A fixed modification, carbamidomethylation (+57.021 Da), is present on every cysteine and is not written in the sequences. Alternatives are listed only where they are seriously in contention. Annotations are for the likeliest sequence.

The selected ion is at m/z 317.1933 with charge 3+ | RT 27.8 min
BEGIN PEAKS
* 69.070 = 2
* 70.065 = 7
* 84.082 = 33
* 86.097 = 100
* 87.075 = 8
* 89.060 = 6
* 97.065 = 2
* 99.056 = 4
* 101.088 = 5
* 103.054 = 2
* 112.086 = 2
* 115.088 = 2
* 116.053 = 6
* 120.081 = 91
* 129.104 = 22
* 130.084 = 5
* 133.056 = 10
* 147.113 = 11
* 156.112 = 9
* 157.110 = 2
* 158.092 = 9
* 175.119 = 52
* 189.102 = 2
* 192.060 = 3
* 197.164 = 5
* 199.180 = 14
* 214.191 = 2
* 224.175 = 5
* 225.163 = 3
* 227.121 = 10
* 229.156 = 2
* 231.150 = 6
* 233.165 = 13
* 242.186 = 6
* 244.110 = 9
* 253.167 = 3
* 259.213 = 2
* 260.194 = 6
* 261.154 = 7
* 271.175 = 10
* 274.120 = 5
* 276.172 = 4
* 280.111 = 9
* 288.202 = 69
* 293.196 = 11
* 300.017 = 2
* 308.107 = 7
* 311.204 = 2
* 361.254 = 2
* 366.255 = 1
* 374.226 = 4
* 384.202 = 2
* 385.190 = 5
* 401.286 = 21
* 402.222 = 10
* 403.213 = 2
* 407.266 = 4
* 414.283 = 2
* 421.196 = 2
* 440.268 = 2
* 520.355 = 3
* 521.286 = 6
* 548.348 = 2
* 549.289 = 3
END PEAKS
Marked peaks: {"175.119": "y1 +R", "288.202": "y2 +L", "401.286": "y3 +L", "242.186": "b2 +KL", "549.289": "b4 +CF", "157.110": "y1-H2O", "158.092": "y1-NH3", "271.175": "y2-NH3", "224.175": "b2-H2O", "384.202": "b3-H2O", "385.190": "b3-NH3", "214.191": "a2", "521.286": "a4", "274.120": "internal-LC", "280.111": "internal-CF-CO", "308.107": "internal-CF", "84.082": "K-NH3 immonium", "86.097": "L/I immonium", "112.086": "R-NH3 immonium", "120.081": "F immonium"}
Interpretation: KLCFLLR - 99%
PTMs: only the fixed ones
Chemical formula: C44H76N12O9S
Calculated monoisotopic mass: 948.5579 Da
Precursor mass error: +0.2 ppm
Cleavages seen: 4 of 6
Protein's organism: Mus musculus
Measured neutral mass: 948.558 Da
Stretches of unproven order: K1-L2, C3-F4

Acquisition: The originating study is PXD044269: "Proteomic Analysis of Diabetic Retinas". The origin of the sample is Mus musculus. Recorded for this sample: strain: C57BL/6J; material: retina; extract: global proteome (no glycan enrichment). The peptides result from digestion with trypsin. MS instrument: LTQ Orbitrap Velos.